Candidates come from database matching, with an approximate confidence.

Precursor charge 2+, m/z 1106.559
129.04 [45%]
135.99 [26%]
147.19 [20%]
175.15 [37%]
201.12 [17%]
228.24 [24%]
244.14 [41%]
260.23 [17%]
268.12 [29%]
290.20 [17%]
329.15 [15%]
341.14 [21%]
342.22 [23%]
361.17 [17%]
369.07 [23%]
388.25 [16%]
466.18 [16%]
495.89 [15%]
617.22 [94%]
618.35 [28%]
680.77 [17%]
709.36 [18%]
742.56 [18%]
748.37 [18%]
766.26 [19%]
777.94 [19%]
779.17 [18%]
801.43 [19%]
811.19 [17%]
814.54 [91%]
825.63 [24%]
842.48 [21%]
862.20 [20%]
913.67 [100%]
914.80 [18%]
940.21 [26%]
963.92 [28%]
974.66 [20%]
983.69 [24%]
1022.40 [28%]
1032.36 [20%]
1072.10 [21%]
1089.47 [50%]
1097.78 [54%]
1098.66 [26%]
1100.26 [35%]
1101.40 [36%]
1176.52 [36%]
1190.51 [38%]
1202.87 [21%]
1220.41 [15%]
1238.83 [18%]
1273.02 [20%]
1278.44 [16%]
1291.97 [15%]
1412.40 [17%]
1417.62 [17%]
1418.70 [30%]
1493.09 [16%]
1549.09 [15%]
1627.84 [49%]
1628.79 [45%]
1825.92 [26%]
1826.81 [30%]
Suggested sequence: LTATPTPLGGLTGFHMPTEDR, 0.99
Elemental formula: C97H154N26O31S
Explained intensity: 48%
Backbone bonds with an ion: 12 of 20
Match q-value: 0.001
Protein: Splicing factor 3B subunit 1 (sf3b1, O57683)
Organism: Xenopus laevis
Precursor neutral mass: 2211.103 Da
Residues whose order the peaks leave open: L1-A3, P5-T6, P7-L8, G10-L11, F14-H15, P17-E19
Marked peaks:
175.15	y1 +R
290.20	y2 +D
617.22	y5 +PTE
748.37	y6 +M
1032.36	y8 +FH
1089.47	y9 +G
1190.51	y10 +T
680.77	y12++ +GL
1417.62	y13 +G
709.36	y13++
1627.84	y15 +PL
814.54	y15++
1825.92	y17 +PT
913.67	y17++
963.92	y18++ +T
268.12	b3-H2O
369.07	b4-H2O
466.18	b5-H2O
1097.78	precursor-H2O++
618.35	y5 isotope
1628.79	y15 isotope
1826.81	y17 isotope

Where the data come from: Species sampled: Xenopus laevis. Sample details: material: egg extract; extract: biotinylated H3.3 N-terminal tail peptide pull-down, streptavidin beads. The digesting enzyme was trypsin. Acquired on Orbitrap Fusion with HCD. Fragment m/z values are accurate only to about 0.5.